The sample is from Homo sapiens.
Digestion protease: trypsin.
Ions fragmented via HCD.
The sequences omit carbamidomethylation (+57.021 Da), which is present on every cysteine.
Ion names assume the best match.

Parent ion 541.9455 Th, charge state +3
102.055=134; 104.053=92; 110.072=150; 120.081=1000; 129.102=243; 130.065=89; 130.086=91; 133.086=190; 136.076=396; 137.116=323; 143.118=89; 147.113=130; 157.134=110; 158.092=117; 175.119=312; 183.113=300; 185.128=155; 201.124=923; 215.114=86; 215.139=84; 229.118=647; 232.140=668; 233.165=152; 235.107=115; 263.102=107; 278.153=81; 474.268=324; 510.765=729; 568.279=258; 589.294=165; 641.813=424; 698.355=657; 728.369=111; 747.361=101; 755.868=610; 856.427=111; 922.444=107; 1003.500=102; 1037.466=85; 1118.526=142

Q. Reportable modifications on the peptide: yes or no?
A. No, none to report.

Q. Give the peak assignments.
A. y1 +R = 175.119; y2 +G = 232.140; y4 +IE = 474.268; y5 +D = 589.294; y8^2 +FQR = 510.765; y9^2 +D = 568.279; y10^2 +F = 641.813; y11^2 +L = 698.355; y12^2 +D = 755.868; b2 +ID = 229.118; y1-NH3 = 158.092; y2-NH3 = 215.114; y6-NH3 = 728.369; y7-NH3 = 856.427; y8-NH3 = 1003.500; y9-NH3 = 1118.526; y12-NH3^2 = 747.361; a2 = 201.124; int. FD-CO = 235.107; int. FD = 263.102; imm(E) = 102.055; imm(F) = 120.081

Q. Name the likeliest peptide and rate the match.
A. IDLFDFQRDIEGR
Confidence: 99%

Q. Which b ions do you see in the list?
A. b2.

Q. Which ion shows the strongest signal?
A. The m/z 120.081 peak is imm(F), meaning the immonium ion of phenylalanine.